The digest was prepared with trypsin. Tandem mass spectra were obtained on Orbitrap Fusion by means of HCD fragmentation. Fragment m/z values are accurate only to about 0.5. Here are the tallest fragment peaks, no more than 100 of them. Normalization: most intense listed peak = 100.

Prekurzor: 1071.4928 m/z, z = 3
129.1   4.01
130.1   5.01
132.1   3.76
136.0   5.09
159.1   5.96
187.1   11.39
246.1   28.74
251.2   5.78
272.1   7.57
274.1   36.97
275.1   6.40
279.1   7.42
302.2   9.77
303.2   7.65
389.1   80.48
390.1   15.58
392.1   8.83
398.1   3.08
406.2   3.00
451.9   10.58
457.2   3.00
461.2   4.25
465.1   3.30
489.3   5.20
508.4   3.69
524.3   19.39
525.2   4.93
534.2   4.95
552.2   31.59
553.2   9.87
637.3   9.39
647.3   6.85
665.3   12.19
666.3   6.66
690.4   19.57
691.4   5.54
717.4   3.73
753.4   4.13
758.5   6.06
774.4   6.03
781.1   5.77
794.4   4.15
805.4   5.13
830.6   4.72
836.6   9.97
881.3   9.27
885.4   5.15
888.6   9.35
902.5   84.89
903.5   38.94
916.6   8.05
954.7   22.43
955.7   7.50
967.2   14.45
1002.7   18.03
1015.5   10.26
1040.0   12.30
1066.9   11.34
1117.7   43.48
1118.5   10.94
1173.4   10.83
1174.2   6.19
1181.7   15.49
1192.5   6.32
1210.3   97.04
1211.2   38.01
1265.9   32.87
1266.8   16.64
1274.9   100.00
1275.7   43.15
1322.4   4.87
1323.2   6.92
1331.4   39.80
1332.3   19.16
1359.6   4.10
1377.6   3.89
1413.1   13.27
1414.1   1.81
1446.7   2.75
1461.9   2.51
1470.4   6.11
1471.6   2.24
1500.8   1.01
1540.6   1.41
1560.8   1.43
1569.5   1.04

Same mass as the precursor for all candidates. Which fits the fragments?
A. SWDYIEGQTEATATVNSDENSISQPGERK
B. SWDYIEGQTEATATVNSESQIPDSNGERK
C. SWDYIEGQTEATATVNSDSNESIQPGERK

Answer: B
The number of matched b and y ions is 24 for A, 31 for B and 24 for C.

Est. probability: 99%
Peak annotations: y1-H2O 129.1, y1-NH3 130.1, Imm-Y 136.0, Imm-W 159.1, a2 246.1, b2 274.1, y5(2+) 302.2, b3 389.1, b3 M+1 390.1, y8(2+) 451.9, y4 489.3, y9(2+) 508.4, a4 524.3, b4-H2O 534.2, b4 552.2, b4 M+1 553.2, a5 637.3, b5-H2O 647.3, b5 665.3, b5 M+1 666.3, y6 690.4, y6 M+1 691.4, y14(2+) 781.1, b6 794.4, y7 805.4, y15(2+) 830.6, y16(2+) 881.3, y8-NH3 885.4, y8 902.5, y8 M+1 903.5, y17(2+) 916.6, y18(2+) 967.2, y19(2+) 1002.7, y9 1015.5, y20(2+) 1066.9, y21(2+) 1117.7, y22(2+) 1181.7, b10-NH3 1192.5, y23(2+) 1210.3, y24(2+) 1274.9, y25(2+) 1331.4, y12 1359.6, y26(2+) 1413.1, y13 1446.7, y27(2+) 1470.4, y14 1560.8